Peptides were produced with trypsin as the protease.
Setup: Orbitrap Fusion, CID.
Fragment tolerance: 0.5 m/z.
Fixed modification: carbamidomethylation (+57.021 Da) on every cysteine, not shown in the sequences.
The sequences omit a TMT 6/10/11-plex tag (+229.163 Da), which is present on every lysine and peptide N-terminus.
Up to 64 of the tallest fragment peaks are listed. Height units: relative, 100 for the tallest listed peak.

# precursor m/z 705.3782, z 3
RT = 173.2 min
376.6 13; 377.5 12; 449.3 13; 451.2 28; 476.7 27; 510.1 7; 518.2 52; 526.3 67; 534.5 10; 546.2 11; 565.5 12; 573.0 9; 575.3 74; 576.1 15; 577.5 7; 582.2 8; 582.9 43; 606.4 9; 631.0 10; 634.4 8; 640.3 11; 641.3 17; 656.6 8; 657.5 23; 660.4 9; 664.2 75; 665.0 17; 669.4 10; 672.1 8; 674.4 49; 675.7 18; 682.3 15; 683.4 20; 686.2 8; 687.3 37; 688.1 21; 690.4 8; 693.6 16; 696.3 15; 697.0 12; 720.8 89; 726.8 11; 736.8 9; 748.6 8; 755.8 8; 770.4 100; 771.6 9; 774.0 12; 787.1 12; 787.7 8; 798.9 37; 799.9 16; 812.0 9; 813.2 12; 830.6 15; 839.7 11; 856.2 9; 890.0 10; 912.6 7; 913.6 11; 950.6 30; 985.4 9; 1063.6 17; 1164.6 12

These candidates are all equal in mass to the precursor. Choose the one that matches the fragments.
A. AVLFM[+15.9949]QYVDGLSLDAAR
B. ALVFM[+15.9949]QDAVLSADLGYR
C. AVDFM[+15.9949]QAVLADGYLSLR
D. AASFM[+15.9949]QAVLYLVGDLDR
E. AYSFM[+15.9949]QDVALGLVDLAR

Answer: D

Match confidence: 99%
Fragment assignments: {"b12^2": 770.4, "b11^2": 720.8, "b10^2": 664.2, "y5": 575.3, "b8^2": 526.3, "y4": 518.2, "y6": 674.4, "b9^2": 582.9, "b13^2": 798.9, "y8": 950.6, "y9": 1063.6, "y5 isotope": 576.1, "b9": 1164.6, "b4": 606.4, "y10^2": 582.2}